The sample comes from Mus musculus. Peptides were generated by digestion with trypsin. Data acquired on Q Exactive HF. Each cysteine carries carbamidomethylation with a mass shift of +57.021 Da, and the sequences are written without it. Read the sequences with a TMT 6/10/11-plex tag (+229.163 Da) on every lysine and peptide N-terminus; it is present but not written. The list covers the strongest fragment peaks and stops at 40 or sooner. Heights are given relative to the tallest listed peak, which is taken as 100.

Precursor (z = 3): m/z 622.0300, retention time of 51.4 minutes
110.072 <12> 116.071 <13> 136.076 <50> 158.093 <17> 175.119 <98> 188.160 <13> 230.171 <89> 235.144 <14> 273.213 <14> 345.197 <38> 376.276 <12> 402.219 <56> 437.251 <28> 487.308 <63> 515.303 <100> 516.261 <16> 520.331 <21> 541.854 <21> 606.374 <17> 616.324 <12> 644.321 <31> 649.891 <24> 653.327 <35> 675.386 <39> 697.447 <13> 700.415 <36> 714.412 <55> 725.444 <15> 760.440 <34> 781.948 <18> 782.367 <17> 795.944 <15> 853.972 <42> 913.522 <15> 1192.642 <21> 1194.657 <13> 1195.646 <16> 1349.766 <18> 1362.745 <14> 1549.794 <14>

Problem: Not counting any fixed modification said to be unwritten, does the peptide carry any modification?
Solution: The answer is no.

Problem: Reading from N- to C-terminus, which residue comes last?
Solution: Arginine (R)

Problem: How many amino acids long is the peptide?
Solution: 12 residues.

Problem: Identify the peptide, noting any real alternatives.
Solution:
1) DGLPLKESEYVR | 0.99

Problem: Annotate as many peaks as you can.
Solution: 175.12 (y1) | 437.25 (y3) | 653.33 (y5) | 782.37 (y6) | 1349.77 (y9) | 675.39 (y9(2+)) | 760.44 (y11(2+)) | 345.20 (b1) | 402.22 (b2) | 515.30 (b3) | 725.44 (b5) | 541.85 (b6(2+)) | 606.37 (b7(2+)) | 649.89 (b8(2+)) | 714.41 (b9(2+)) | 795.94 (b10(2+)) | 158.09 (y1-17) | 487.31 (a3) | 697.45 (a5) | 913.52 (int(PLKESE)) | 136.08 (immonium Y) | 230.17 (cleaved tag)